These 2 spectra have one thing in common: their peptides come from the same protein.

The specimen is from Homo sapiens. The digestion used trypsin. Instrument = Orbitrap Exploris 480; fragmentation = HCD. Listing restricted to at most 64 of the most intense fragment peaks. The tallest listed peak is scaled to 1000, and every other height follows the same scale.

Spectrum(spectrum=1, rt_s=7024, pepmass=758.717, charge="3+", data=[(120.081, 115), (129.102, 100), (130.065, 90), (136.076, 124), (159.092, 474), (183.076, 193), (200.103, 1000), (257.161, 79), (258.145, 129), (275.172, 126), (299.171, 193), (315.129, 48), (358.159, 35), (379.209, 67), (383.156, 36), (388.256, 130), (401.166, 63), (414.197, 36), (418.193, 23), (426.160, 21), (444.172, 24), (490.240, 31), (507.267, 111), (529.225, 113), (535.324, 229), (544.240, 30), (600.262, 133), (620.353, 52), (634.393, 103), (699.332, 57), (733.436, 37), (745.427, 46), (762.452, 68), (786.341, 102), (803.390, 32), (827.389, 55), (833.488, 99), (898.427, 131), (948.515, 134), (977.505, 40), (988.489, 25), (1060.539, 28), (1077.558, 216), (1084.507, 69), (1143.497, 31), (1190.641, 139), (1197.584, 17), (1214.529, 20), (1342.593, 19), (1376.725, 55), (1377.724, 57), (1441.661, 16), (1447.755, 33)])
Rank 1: AQVPSSEQAWLEDAQVFIQK
Conf.: high, 99%
Peak assignments: y2 at 275.172 | y3 at 388.256 | y4 at 535.324 | y5 at 634.393 | y6 at 762.452 | y7 at 833.488 | y8 at 948.515 | y9 at 1077.558 | y10 at 1190.641 | y11 at 1376.725 | y12 at 1447.755 | y17^2 at 988.489 | b2 at 200.103 | b3 at 299.171 | b7 at 699.332 | b8 at 827.389 | b9 at 898.427 | b10 at 1084.507 | b11 at 1197.584 | b13 at 1441.661 | y1-H2O at 129.102 | y2-H2O at 257.161 | y2-NH3 at 258.145 | y6-NH3 at 745.427 | y9-NH3 at 1060.539 | b2-NH3 at 183.076 | int. DAQ at 315.129 | int. LED at 358.159 | int. PSSE at 401.166 | int. DAQV at 414.197 | int. EDAQ at 444.172 | int. PSSEQ at 529.225 | int. WLED at 544.240 | int. PSSEQA at 600.262 | Imm-F at 120.081 | Imm-W at 159.092 | y11 13C at 1377.724

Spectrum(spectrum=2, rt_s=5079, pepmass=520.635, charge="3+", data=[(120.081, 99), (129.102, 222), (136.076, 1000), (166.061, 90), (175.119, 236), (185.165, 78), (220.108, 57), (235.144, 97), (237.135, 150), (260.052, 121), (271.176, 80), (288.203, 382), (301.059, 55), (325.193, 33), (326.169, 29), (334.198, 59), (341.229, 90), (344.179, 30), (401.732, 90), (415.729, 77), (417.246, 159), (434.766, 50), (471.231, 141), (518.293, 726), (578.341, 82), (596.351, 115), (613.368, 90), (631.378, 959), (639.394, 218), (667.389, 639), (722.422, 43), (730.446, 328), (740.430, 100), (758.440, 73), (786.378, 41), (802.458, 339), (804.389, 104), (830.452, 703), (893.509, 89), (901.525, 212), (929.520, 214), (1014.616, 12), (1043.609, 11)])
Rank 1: ALRPGTAYVLTELR
Conf.: high, 99%
Peak assignments: y1 at 175.119 | y2 at 288.203 | y3 at 417.246 | y4 at 518.293 | y5 at 631.378 | y6 at 730.446 | y7 at 893.509 | b3 at 341.229 | b6 at 596.351 | b7 at 667.389 | b7^2 at 334.198 | b8 at 830.452 | b8^2 at 415.729 | b9 at 929.520 | y2-NH3 at 271.176 | y5-H2O at 613.368 | b6-H2O at 578.341 | b7-H2O^2 at 325.193 | a7 at 639.394 | a8 at 802.458 | a9 at 901.525 | int. LTE-H2O at 326.169 | int. LTE at 344.179 | Imm-Y at 136.076

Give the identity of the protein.
CST complex subunit CTC1 (CTC1, Q2NKJ3).

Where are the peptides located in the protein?
AQVPSSEQAWLEDAQVFIQK (6-25), ALRPGTAYVLTELR (274-287).

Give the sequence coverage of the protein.
34/1217 residues (3%).